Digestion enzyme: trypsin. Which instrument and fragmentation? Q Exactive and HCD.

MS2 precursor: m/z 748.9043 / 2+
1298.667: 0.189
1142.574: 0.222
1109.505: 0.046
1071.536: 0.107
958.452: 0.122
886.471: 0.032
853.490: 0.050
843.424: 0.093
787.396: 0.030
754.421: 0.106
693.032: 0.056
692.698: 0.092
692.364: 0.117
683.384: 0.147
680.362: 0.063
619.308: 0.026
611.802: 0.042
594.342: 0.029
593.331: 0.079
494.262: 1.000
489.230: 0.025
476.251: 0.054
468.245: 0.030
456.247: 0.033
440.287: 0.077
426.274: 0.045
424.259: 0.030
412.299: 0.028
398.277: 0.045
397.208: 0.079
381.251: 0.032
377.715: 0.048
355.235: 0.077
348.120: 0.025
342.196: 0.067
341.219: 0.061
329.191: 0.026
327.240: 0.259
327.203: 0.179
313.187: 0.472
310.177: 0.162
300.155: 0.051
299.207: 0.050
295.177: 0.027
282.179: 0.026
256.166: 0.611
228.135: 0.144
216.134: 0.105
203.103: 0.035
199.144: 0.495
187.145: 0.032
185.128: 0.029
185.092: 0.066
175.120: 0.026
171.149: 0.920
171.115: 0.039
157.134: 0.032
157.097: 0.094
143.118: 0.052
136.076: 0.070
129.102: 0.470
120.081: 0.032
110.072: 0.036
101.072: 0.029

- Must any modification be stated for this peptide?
  No reportable modification.

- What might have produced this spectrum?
  VVGVALDYSVPSKY [99%]

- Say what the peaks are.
  129.102  int. VG-CO
136.076  imm Y
157.097  int. VG
157.134  int. AL-CO
171.149  a2
185.092  int. PS
185.128  int. AL
199.144  b2
216.134  int. SK
228.135  int. GVA
256.166  b3
295.177  int. PSK-H2O
300.155  int. ALD
310.177  y2
313.187  int. PSK
327.203  int. VGVA
327.240  a4
341.219  int. GVAL
355.235  b4
397.208  y3
398.277  a5
426.274  b5
476.251  y4-H2O
494.262  y4
593.331  y5
680.362  y6
843.424  y7
886.471  b9-H2O
958.452  y8
1071.536  y9
1142.574  y10
1298.667  y12

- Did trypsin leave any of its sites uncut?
  1 missed, following K13.

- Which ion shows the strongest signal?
  The peak at m/z 494.262 comes from y4, that is, the last 4 residues (PSKY), charge 1+.